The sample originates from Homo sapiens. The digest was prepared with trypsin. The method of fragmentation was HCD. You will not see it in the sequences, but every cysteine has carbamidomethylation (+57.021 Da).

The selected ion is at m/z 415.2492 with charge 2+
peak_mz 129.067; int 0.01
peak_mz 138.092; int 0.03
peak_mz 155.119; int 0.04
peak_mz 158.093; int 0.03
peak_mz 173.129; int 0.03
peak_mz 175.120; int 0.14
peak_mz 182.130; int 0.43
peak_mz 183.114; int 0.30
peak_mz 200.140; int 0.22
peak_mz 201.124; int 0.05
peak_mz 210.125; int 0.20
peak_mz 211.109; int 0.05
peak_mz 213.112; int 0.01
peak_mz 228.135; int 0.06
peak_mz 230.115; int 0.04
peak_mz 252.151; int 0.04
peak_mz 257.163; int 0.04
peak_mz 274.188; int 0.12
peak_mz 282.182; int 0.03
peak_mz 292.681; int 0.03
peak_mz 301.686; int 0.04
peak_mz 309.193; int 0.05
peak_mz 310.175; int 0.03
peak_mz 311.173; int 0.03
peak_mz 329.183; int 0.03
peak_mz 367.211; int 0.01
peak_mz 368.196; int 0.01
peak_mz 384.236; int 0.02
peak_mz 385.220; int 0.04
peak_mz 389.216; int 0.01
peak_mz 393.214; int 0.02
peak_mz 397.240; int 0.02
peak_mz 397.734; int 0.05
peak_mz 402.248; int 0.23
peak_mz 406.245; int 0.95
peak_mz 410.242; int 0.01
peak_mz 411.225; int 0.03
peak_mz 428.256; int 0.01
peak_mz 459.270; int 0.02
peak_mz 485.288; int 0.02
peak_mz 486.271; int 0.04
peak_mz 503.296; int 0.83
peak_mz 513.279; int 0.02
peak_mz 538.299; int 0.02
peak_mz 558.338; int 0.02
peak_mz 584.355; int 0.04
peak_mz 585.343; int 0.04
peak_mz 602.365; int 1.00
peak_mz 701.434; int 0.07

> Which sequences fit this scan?
QVVTQVR, almost certain

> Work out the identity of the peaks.
158.09 is y_1-NH3, 173.13 is VT-CO internal, 175.12 is y_1, 183.11 is VT-H2O internal, 200.14 is a_2, 201.12 is VT internal, 210.13 is b_2-H2O, 211.11 is b_2-NH3, 228.14 is b_2, 230.12 is TQ internal, 252.15 is y_4++, 257.16 is y_2-NH3, 274.19 is y_2, 292.68 is y_5-H2O++, 301.69 is y_5++, 309.19 is b_3-H2O, 310.18 is b_3-NH3, 311.17 is VTQ-H2O internal, 329.18 is VTQ internal, 384.24 is y_3-H2O, 385.22 is y_3-NH3, 402.25 is y_3, 406.25 is precursor-H2O++, 410.24 is b_4-H2O, 411.23 is b_4-NH3, 428.26 is b_4, 485.29 is y_4-H2O, 486.27 is y_4-NH3, 503.30 is y_4, 538.30 is b_5-H2O, 584.36 is y_5-H2O, 585.34 is y_5-NH3, 602.37 is y_5, 701.43 is y_6

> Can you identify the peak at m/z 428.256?
At m/z 428.256: b_4, corresponding to the first 4 residues (QVVT), charge 1+.

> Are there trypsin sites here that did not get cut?
Count: 0.

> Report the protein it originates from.
Cathepsin O (CTSO, P43234), residues 118 to 124.